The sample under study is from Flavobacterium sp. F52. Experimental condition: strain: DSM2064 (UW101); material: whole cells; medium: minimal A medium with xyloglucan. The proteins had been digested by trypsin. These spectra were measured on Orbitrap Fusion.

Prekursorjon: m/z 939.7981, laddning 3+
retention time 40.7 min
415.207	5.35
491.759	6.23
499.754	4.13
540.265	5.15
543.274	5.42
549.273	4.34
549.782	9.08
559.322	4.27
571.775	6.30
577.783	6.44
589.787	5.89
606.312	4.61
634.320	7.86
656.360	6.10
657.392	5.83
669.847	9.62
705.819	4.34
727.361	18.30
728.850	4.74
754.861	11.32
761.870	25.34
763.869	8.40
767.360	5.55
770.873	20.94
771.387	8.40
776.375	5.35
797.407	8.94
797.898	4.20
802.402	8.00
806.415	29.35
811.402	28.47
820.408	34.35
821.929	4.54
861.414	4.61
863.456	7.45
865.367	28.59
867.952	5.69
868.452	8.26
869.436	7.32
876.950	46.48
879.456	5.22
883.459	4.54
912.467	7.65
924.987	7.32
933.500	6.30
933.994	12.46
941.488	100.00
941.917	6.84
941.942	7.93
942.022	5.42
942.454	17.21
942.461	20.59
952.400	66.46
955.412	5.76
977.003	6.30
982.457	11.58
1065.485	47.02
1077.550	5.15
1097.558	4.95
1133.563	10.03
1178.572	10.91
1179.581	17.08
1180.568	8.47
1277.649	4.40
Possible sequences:
#1 TPDKIQDAIDLGADSVIISTDDQQMK (confidence 0.85)
#2 something unlisted (confidence 0.15)
Calculated mass: 2816.3750 Da
Explained intensity: 55%
Cleavages seen: 11 of 25
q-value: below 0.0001
Labelled peaks:
865.367: y7
952.400: y8 +S
1065.485: y9 +I
1178.572: y10 +I
589.787: y10²⁺
1277.649: y11 +V
869.436: b8
491.759: b9²⁺ +I
1097.558: b10 +D
549.273: b10²⁺
634.320: b12²⁺ +LG
669.847: b13²⁺ +A
727.361: b14²⁺ +D
770.873: b15²⁺ +S
820.408: b16²⁺ +V
876.950: b17²⁺ +I
933.500: b18²⁺ +I
977.003: b19²⁺ +S
767.360: y14-NH3²⁺
1179.581: y22-H2O²⁺
540.265: b10-H2O²⁺
761.870: b15-H2O²⁺
811.402: b16-H2O²⁺
867.952: b17-H2O²⁺
868.452: b17-NH3²⁺
924.987: b18-NH3²⁺
1133.563: b22-H2O²⁺
933.994: b18²⁺+i